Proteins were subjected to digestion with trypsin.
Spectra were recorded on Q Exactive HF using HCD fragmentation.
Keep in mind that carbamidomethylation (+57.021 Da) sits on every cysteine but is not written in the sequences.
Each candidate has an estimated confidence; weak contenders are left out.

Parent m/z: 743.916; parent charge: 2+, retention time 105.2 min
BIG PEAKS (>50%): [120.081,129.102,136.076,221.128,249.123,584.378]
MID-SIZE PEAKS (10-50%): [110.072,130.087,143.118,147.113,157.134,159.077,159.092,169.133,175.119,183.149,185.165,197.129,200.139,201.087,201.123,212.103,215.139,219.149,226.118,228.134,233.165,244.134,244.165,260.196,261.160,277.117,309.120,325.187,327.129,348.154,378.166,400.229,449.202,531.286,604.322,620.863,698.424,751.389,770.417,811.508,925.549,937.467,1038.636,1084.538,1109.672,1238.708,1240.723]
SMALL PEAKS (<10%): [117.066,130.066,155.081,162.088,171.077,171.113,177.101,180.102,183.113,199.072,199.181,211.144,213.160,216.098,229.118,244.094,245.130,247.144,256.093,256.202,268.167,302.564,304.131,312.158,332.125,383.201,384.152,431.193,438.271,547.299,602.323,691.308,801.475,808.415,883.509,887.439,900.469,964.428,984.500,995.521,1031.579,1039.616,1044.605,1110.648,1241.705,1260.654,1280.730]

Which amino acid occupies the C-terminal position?
That is lysine (K).

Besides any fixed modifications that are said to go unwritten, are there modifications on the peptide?
No, none.

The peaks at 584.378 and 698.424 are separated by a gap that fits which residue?
The peaks are 114.046 apart, matching asparagine (N) with residue mass 114.043.

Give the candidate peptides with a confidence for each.
TFEALNLNPNLLK [very high, 99%]

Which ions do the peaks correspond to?
imm(F) = 120.081; a(2) = 221.128; y(1)-H2O = 129.102; b(2) = 249.123; y(5) = 584.378; y(1) = 147.113; y(8) = 925.549; y(6) = 698.424; b(3) = 378.166; internal LNP = 325.187; y(1)-NH3 = 130.087; y(9) = 1038.636; b(4) = 449.202; y(7) = 811.508; y(10) = 1109.672; y(2) = 260.196; y(11) = 1238.708; internal FEA = 348.154; b(4)-H2O = 431.193; internal PNLL = 438.271